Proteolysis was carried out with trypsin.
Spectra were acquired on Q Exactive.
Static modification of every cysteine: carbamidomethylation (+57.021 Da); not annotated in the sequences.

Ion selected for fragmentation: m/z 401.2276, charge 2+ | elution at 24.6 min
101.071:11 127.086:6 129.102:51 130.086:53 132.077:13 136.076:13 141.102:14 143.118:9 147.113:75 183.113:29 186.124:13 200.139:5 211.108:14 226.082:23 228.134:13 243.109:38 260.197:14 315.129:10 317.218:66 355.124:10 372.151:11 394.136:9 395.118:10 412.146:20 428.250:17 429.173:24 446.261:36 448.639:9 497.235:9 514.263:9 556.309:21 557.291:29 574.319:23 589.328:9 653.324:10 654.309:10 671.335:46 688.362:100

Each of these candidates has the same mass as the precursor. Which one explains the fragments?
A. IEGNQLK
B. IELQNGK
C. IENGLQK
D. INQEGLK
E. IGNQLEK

D. b and y ions with a match: 3 for A, 2 for B, 2 for C, 7 for D and 2 for E.

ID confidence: very strong
Assignments:
* 101.07 = Q immonium
* 129.10 = y(1)-H2O
* 130.09 = y(1)-NH3
* 147.11 = y(1)
* 200.14 = a(2)
* 211.11 = b(2)-NH3
* 228.13 = b(2)
* 243.11 = int(NQ)
* 260.20 = y(2)
* 315.13 = int(QEG)
* 317.22 = y(3)
* 372.15 = int(NQE)
* 428.25 = y(4)-H2O
* 429.17 = int(NQEG)
* 446.26 = y(4)
* 556.31 = y(5)-H2O
* 557.29 = y(5)-NH3
* 574.32 = y(5)
* 671.34 = y(6)-NH3
* 688.36 = y(6)